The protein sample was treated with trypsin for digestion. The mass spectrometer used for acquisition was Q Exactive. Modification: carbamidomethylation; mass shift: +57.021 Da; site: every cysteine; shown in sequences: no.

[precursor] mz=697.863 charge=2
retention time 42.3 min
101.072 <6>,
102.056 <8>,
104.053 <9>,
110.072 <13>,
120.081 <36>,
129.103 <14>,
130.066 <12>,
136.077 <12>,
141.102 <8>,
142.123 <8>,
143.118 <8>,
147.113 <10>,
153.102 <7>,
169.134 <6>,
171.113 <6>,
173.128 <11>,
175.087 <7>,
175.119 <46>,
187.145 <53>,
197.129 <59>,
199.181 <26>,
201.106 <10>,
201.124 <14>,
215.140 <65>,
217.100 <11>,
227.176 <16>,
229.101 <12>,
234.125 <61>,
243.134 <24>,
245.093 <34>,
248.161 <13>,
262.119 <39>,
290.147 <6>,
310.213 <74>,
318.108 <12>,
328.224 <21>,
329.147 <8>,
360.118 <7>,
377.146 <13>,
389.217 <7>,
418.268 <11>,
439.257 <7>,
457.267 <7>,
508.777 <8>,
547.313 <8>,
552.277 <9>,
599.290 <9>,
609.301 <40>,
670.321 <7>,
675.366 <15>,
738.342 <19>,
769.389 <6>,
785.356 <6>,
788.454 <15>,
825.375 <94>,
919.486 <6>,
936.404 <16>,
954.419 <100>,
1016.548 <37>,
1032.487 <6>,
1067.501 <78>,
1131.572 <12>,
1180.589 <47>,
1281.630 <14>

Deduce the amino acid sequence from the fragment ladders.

From precursor m/z 697.863 and charge 2+, the neutral mass comes to 1393.711 Da.

For the y series, read from the C-terminus and start from water plus a proton (19.018):
y1 175.119: +156.101 = R
y2 290.147: +115.028 = D
y3 389.217: +99.070 = V
y4 552.277: +163.060 = Y
y5 609.301: +57.024 = G
y6 738.342: +129.041 = E
y7 825.375: +87.033 = S
y8 954.419: +129.044 = E
y9 1067.501: +113.082 = L/I
y10 1180.589: +113.088 = L/I
y11 1281.630: +101.041 = T
Intact peptide (MH+) less the final y ion: 113.09 = L/I

Here is the b series, read from the N-terminus and starting from a proton (1.007):
b2 215.140: +214.133 = perhaps L/I + T (order unknown)
b3 328.224: +113.084 = L/I

The peptide ITLLESEGYVDR is the match, with a theoretical mass of 1393.709 Da. The steps do not tell L from I, so the letters chosen there are not shown by the ladders.

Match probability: 99%
Annotated peaks: [(175.119, "y1 +R"), (290.147, "y2 +D"), (389.217, "y3 +V"), (552.277, "y4 +Y"), (609.301, "y5 +G"), (738.342, "y6 +E"), (825.375, "y7 +S"), (954.419, "y8 +E"), (1067.501, "y9 +L"), (1180.589, "y10 +L"), (1281.630, "y11 +T"), (215.140, "b2 +IT"), (328.224, "b3 +L"), (936.404, "y8-H2O"), (197.129, "b2-H2O"), (310.213, "b3-H2O"), (187.145, "a2"), (199.181, "int. LL-CO"), (227.176, "int. LL"), (243.134, "int. LE"), (457.267, "int. TLLE"), (102.056, "imm E"), (136.077, "imm Y")]